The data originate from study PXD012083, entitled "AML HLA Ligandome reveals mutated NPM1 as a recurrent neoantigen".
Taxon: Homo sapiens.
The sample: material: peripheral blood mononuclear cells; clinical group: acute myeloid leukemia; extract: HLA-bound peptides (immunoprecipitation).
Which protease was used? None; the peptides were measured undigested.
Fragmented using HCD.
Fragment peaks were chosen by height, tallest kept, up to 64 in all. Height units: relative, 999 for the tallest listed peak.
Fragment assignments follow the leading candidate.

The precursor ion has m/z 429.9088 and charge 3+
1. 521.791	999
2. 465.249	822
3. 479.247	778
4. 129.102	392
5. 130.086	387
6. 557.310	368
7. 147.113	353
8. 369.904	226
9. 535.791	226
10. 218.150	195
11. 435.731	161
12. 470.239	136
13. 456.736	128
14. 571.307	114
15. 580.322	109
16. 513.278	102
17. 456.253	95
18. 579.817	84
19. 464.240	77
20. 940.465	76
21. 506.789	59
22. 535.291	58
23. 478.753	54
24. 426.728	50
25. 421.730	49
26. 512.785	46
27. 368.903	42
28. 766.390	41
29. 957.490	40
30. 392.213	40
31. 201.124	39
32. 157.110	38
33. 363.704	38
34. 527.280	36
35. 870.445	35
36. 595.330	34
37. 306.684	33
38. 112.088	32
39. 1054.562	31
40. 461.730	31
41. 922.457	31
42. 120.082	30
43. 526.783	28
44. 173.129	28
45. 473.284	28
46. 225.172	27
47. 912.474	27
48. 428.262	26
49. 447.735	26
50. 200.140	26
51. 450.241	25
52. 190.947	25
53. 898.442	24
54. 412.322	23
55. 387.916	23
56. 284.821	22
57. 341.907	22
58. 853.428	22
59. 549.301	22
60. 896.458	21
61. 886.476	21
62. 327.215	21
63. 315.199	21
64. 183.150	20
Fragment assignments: 112.088 [immonium R-NH3], 129.102 [y1-H2O], 130.086 [y1-NH3], 147.113 [y1], 200.140 [y2-H2O], 201.124 [y2-NH3], 218.150 [y2], 306.684 [b5(2+)], 327.215 [b3], 363.704 [b6(2+)], 392.213 [b7(2+)], 426.728 [b8-H2O(2+)], 428.262 [a4], 435.731 [b8(2+)], 456.253 [b4], 470.239 [b9-H2O(2+)], 479.247 [b9(2+)], 526.783 [b10-H2O(2+)], 527.280 [b10-NH3(2+)], 535.791 [b10(2+)], 557.310 [y11-H2O(2+)], 571.307 [b11(2+)], 595.330 [b5-NH3], 766.390 [b7-NH3], 853.428 [b8-NH3], 870.445 [b8], 940.465 [b9-NH3], 957.490 [b9]
Matches:
#1 RLGERNGSSLAK - confident
PTMs: none
Mass error: -0.7 ppm
Residues whose order the peaks leave open: R1-G3